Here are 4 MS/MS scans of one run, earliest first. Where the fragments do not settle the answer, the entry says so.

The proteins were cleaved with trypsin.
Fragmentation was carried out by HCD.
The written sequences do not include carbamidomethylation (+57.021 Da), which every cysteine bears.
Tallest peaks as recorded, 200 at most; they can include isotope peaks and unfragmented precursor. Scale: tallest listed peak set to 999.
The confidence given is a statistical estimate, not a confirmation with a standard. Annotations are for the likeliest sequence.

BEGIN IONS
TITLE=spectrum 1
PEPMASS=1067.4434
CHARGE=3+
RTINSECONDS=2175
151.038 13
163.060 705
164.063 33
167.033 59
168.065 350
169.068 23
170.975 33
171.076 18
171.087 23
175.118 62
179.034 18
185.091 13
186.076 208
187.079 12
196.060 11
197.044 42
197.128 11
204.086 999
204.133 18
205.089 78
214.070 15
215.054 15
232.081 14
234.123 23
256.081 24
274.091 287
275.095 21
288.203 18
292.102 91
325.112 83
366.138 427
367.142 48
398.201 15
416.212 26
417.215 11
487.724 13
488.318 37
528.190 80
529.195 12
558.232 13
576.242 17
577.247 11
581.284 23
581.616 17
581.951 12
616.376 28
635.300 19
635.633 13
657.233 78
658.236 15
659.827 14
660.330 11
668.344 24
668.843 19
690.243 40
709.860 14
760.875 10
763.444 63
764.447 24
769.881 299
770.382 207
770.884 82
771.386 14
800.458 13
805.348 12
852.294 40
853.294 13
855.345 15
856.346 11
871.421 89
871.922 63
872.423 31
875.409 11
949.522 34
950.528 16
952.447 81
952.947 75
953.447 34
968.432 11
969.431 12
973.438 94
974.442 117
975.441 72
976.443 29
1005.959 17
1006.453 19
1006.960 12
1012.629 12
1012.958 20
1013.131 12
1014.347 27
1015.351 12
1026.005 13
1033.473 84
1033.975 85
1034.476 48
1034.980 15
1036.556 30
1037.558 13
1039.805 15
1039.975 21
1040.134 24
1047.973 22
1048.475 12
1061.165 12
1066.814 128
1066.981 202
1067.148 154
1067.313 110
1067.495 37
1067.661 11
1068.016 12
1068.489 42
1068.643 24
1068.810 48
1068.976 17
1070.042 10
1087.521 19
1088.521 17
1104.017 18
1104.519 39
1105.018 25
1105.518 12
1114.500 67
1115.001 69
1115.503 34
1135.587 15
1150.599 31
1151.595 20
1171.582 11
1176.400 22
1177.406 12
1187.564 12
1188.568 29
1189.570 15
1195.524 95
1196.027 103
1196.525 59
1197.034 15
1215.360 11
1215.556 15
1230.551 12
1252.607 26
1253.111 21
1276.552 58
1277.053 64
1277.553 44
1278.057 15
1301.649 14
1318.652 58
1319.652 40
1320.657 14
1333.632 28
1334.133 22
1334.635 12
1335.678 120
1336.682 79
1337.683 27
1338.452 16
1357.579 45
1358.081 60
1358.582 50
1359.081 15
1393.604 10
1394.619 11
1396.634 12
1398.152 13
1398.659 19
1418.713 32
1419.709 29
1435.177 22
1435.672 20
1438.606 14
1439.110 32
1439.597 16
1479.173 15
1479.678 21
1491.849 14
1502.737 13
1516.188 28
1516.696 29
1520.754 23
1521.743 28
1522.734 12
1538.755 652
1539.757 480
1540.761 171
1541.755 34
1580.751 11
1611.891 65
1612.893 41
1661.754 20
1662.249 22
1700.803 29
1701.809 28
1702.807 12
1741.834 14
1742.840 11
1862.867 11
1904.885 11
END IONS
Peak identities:
175.118 y1
288.203 y2
488.318 y4
616.376 y5
763.444 y6
949.522 y7
1036.556 y8
1150.599 y9
168.065 oxonium HexNAc-2H2O
186.076 oxonium HexNAc-H2O
204.086 oxonium HexNAc
366.138 oxonium HexHexNAc
528.190 oxonium Hex2HexNAc
581.284 Y2^3+
635.300 Y3^3+
668.344 Y0^2+
769.881 Y1^2+
871.421 Y2^2+
952.447 Y3^2+
1033.473 Y4^2+
1114.500 Y5^2+
1335.678 Y0
1538.755 Y1
1741.834 Y2
169.068 oxonium HexNAc-2H2O isotope
187.079 oxonium HexNAc-H2O isotope
205.089 oxonium HexNAc isotope
367.142 oxonium HexHexNAc isotope
529.195 oxonium Hex2HexNAc isotope
581.616 Y2^3+ isotope
581.951 Y2^3+ 2nd isotope
635.633 Y3^3+ isotope
668.843 Y0^2+ isotope
764.447 y6 isotope
770.382 Y1^2+ isotope
770.884 Y1^2+ 2nd isotope
771.386 Y1^2+ 3rd isotope
871.922 Y2^2+ isotope
872.423 Y2^2+ 2nd isotope
950.528 y7 isotope
952.947 Y3^2+ isotope
953.447 Y3^2+ 2nd isotope
1033.975 Y4^2+ isotope
1034.476 Y4^2+ 2nd isotope
1034.980 Y4^2+ 3rd isotope
1037.558 y8 isotope
1115.001 Y5^2+ isotope
1115.503 Y5^2+ 2nd isotope
1151.595 y9 isotope
1336.682 Y0 isotope
1337.683 Y0 2nd isotope
1539.757 Y1 isotope
1540.761 Y1 2nd isotope
1541.755 Y1 3rd isotope
1742.840 Y2 isotope
Best match: ANNSWFQSILR carrying about 1865 Da of N-glycan of unsettled composition [0.90]
Measured neutral mass: 3199.308 Da

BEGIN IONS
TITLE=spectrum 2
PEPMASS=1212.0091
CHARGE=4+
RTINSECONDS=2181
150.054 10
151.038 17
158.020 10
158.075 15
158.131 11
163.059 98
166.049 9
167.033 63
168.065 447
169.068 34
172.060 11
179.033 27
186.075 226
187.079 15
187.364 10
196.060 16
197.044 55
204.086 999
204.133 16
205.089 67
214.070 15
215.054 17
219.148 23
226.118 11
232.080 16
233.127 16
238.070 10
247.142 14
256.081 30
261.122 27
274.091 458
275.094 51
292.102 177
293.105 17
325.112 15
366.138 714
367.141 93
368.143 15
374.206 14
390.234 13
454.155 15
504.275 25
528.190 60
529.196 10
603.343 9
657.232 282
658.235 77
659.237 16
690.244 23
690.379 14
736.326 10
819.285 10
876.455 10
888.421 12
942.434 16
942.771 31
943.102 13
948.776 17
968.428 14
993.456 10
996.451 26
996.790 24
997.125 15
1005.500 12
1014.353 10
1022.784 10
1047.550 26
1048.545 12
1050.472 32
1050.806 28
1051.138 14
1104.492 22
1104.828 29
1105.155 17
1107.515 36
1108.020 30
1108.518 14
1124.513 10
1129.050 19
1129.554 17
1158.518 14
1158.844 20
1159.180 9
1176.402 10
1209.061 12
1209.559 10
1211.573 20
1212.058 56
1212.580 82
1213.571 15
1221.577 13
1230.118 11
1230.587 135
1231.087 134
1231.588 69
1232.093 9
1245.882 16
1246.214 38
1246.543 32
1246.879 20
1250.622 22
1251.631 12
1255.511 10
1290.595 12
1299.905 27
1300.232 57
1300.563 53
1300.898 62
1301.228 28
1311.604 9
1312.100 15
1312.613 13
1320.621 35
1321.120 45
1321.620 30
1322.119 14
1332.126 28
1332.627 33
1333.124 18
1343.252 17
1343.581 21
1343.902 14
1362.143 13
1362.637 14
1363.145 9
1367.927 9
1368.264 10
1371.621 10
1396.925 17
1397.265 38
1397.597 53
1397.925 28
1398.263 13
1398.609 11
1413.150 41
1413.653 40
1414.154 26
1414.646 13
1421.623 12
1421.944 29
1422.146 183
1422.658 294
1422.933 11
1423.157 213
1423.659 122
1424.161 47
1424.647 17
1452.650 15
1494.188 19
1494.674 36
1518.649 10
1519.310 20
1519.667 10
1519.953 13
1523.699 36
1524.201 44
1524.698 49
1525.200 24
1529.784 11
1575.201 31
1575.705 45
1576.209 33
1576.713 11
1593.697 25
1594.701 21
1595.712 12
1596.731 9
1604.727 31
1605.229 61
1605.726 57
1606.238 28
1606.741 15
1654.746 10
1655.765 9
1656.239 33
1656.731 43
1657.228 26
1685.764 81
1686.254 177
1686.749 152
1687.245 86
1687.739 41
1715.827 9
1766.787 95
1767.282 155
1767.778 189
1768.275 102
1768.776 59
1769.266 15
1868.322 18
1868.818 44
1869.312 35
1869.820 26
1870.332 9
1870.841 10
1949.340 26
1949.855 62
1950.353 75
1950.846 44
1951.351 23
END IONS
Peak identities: no ion series assigned
Best match: not identified
Measured neutral mass: 4844.007 Da

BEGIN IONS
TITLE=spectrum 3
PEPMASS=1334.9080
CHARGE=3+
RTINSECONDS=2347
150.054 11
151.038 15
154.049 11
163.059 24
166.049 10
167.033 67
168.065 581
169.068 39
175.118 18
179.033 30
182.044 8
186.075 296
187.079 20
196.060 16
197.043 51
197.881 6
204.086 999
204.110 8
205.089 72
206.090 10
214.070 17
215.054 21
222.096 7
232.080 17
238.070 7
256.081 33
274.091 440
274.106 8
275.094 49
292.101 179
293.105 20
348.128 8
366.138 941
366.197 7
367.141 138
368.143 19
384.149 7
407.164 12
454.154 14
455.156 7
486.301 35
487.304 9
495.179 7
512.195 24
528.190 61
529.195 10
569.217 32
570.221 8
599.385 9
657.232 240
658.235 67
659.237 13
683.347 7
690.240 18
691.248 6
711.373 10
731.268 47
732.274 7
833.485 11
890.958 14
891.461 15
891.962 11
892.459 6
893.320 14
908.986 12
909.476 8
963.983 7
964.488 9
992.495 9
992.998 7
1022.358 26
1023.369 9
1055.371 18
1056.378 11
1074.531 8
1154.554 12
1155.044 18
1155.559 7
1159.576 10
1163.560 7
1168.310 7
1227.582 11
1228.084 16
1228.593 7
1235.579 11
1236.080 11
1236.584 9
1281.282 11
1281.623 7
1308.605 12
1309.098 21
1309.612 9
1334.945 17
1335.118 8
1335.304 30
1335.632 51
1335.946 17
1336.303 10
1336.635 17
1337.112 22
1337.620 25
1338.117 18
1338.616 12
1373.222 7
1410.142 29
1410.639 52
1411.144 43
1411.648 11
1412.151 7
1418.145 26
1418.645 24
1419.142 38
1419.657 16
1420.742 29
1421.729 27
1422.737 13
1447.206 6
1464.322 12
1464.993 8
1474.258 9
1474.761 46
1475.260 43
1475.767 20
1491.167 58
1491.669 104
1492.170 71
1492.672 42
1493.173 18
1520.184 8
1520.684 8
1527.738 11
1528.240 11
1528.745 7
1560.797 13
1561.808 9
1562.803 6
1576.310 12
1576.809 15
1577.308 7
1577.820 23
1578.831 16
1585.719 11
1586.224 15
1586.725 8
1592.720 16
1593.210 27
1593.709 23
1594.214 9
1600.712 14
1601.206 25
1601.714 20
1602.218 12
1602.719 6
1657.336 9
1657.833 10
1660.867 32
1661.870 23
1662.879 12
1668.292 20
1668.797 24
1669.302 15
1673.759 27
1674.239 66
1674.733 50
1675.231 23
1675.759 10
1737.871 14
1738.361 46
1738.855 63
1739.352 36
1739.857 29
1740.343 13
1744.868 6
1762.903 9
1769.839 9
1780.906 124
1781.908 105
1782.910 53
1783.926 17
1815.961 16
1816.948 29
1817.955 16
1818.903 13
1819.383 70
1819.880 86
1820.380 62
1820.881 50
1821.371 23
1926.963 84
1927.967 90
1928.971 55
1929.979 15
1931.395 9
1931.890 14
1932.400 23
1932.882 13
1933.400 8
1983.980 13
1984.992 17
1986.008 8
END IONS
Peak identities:
175.118 y1
486.301 y4
833.485 y7
168.065 oxonium HexNAc-2H2O
186.075 oxonium HexNAc-H2O
204.086 oxonium HexNAc
274.091 oxonium NeuAc-H2O
292.101 oxonium NeuAc
366.138 oxonium HexHexNAc
512.195 oxonium HexHexNAcFuc
528.190 oxonium Hex2HexNAc
657.232 oxonium HexHexNAcNeuAc
890.958 Y1^2+
1154.554 Y4^2+
1235.579 Y5^2+
1577.820 Y0
1780.906 Y1
1926.963 Y1+Fuc
1983.980 Y2
169.068 oxonium HexNAc-2H2O isotope
187.079 oxonium HexNAc-H2O isotope
205.089 oxonium HexNAc isotope
206.090 oxonium HexNAc 2nd isotope
275.094 oxonium NeuAc-H2O isotope
293.105 oxonium NeuAc isotope
367.141 oxonium HexHexNAc isotope
368.143 oxonium HexHexNAc 2nd isotope
487.304 y4 isotope
529.195 oxonium Hex2HexNAc isotope
658.235 oxonium HexHexNAcNeuAc isotope
659.237 oxonium HexHexNAcNeuAc 2nd isotope
891.461 Y1^2+ isotope
891.962 Y1^2+ 2nd isotope
892.459 Y1^2+ 3rd isotope
1236.080 Y5^2+ isotope
1236.584 Y5^2+ 2nd isotope
1578.831 Y0 isotope
1781.908 Y1 isotope
1782.910 Y1 2nd isotope
1783.926 Y1 3rd isotope
1927.967 Y1+Fuc isotope
1928.971 Y1+Fuc 2nd isotope
1929.979 Y1+Fuc 3rd isotope
1984.992 Y2 isotope
1986.008 Y2 2nd isotope
Best match: MIEN[Glycan:HexNAc5Hex6Fuc1NeuAc1]GSLSFLPTLR [0.90]
Theoretical neutral mass: 4001.6954 Da; Bonds covered: 3 of 13; Measured neutral mass: 4001.702 Da; Residues whose order the peaks leave open: M1-L7, S8-L10, P11-L13

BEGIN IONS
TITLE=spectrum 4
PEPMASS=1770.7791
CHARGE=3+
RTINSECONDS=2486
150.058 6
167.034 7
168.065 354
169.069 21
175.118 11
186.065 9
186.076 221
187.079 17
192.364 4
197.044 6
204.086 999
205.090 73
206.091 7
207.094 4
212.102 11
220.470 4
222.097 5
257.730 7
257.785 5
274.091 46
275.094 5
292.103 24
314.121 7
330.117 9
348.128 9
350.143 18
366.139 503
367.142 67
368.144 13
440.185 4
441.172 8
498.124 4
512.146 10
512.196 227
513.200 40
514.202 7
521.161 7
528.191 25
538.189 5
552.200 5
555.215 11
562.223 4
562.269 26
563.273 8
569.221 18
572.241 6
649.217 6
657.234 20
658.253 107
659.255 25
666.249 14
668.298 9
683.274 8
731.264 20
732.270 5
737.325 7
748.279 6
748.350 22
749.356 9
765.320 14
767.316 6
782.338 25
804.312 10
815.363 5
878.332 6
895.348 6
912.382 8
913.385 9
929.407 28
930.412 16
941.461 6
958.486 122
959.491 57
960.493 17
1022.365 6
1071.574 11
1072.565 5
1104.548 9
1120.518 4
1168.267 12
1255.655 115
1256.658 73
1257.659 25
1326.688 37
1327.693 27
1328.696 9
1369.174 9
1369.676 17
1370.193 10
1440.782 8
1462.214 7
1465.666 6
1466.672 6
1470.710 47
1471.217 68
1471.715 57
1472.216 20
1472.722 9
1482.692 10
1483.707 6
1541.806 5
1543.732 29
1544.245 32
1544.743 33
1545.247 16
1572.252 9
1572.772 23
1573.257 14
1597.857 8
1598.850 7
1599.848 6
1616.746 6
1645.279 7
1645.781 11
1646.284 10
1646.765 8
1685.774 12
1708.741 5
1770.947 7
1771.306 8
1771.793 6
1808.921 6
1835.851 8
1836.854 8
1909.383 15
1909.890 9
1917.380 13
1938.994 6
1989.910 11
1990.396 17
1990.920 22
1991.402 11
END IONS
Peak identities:
175.118 y1
562.269 y5
748.350 y6
958.486 y8
1071.574 y9
1255.655 y11
1326.688 y12
212.102 b2
555.215 b5
782.338 b7
929.407 b8
1482.692 b14
666.249 b6-NH3
765.320 b7-NH3
168.065 oxonium HexNAc-2H2O
186.076 oxonium HexNAc-H2O
204.086 oxonium HexNAc
274.091 oxonium NeuAc-H2O
292.103 oxonium NeuAc
366.139 oxonium HexHexNAc
512.196 oxonium HexHexNAcFuc
528.191 oxonium Hex2HexNAc
657.234 oxonium HexHexNAcNeuAc
1470.710 Y1^2+
1543.732 Y1+Fuc^2+
441.172 internal PNND
668.298 internal PNNDQV
169.069 oxonium HexNAc-2H2O isotope
187.079 oxonium HexNAc-H2O isotope
205.090 oxonium HexNAc isotope
206.091 oxonium HexNAc 2nd isotope
275.094 oxonium NeuAc-H2O isotope
367.142 oxonium HexHexNAc isotope
368.144 oxonium HexHexNAc 2nd isotope
513.200 oxonium HexHexNAcFuc isotope
514.202 oxonium HexHexNAcFuc 2nd isotope
563.273 y5 isotope
749.356 y6 isotope
930.412 b8 isotope
959.491 y8 isotope
960.493 y8 2nd isotope
1256.658 y11 isotope
1257.659 y11 2nd isotope
1327.693 y12 isotope
1328.696 y12 2nd isotope
1471.217 Y1^2+ isotope
1471.715 Y1^2+ 2nd isotope
1472.216 Y1^2+ 3rd isotope
1483.707 b14 isotope
1544.245 Y1+Fuc^2+ isotope
1544.743 Y1+Fuc^2+ 2nd isotope
1545.247 Y1+Fuc^2+ 3rd isotope
Best match: NPNNDQVFPNGTLAPSIPIWGGSWR carrying about 2571 Da of N-glycan of unsettled composition, taking the precursor as the M+2 isotope peak [0.90]
Measured neutral mass: 5309.315 Da